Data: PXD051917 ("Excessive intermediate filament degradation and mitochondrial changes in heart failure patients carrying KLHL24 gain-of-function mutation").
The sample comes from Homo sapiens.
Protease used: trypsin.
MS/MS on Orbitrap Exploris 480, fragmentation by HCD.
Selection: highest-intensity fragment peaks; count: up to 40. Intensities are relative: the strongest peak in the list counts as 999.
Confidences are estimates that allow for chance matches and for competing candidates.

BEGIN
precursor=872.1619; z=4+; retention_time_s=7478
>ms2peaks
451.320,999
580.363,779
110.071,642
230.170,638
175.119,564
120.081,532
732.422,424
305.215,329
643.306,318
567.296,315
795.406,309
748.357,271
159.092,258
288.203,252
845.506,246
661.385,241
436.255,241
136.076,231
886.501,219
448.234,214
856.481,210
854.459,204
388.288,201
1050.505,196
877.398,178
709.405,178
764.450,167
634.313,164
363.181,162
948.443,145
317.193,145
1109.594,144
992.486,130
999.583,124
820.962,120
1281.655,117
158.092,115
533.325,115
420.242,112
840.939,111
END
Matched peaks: 175.119 y_1 +R, 317.193 y_3 +AA, 448.234 y_4 +M, 634.313 y_5 +W, 748.357 y_6 +N, 877.398 y_7 +E, 948.443 y_8 +A, 436.255 b_1 +(tmtpro)-M, 567.296 b_2 +M, 795.406 b_4 +LD, 158.092 y_1-NH3, 110.071 immonium H, 120.081 immonium F, 159.092 immonium W, 305.215 whole tag
Interpretation: (tmtpro)-MMLDQCLELQLFHRDCEQAENWMAAR
Certainty: 90%
Next best: nothing close
Chemical formula: C142[13C]7H234N40[15N]2O44S5
Calculated monoisotopic mass: 3484.6143 Da
Intensity explained: 40%
Protein: Spectrin alpha chain, non-erythrocytic 1 (SPTAN1, Q13813)
Protein positions: 1439-1464
Taxon: Homo sapiens
Residues the ladder does not order: L3-D4, Q5-Q18